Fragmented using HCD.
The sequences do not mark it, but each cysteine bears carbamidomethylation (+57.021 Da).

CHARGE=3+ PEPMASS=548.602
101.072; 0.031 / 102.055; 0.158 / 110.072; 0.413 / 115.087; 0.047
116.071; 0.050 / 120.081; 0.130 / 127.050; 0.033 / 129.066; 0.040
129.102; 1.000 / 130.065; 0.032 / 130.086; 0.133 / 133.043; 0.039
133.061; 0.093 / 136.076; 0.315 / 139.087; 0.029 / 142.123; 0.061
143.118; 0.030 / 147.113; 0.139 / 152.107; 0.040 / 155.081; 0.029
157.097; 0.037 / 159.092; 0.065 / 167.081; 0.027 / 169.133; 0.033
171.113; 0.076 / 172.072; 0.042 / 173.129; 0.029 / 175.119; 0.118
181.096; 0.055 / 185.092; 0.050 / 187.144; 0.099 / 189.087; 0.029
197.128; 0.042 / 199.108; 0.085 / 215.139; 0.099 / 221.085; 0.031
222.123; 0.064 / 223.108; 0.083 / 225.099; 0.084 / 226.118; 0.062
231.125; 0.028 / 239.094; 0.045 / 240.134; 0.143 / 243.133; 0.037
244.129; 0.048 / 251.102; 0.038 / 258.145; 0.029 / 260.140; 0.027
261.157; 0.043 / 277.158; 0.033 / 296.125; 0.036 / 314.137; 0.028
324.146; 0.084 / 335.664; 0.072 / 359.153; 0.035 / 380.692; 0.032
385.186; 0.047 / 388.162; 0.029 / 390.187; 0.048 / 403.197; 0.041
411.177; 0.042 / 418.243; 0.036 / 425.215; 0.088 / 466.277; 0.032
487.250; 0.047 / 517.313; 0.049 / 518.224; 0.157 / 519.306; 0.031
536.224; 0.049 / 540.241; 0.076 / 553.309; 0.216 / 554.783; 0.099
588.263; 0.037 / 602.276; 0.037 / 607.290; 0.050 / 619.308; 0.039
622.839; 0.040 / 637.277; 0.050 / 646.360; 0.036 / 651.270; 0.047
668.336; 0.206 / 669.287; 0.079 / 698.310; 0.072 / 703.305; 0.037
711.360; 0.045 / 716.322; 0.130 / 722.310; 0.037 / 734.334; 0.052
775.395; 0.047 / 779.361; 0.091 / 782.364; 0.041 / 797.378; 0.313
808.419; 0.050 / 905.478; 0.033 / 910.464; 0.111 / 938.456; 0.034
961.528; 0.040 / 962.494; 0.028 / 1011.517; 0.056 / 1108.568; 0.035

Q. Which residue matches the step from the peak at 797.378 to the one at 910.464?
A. The spacing comes out at 113.086. That corresponds to leucine or isoleucine (L/I), residue mass 113.084.

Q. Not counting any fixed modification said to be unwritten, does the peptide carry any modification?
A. No, nothing to report.

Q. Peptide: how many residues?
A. 13 amino acid residues.

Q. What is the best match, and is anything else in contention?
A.
* EKYDPTIEDSYRK - high, 99%

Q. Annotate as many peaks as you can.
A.
m/z 129.102: y1-H2O
m/z 136.076: imm. Y
m/z 797.378: y6
m/z 553.309: y4
m/z 668.336: y5
m/z 102.055: a1
m/z 518.224: b4-H2O
m/z 240.134: b2-H2O
m/z 147.113: y1
m/z 130.086: y1-NH3
m/z 716.322: b6-H2O
m/z 910.464: y7
m/z 554.783: y9^2+
m/z 779.361: y6-H2O
m/z 1011.517: y8
m/z 734.334: b6
m/z 390.187: y6-H2O^2+
m/z 403.197: b3-H2O
m/z 296.125: int DPT-H2O
m/z 1108.568: y9
m/z 277.158: y4^2+
m/z 466.277: y3
m/z 258.145: b2
m/z 314.137: int DPT
Probable co-eluting peptide: TGIKHELQANCYEEVKDR, 4+, precursor 548.27. Ions: y1 175.119, y3 418.243, y4 517.313, y6 775.395, y7 938.456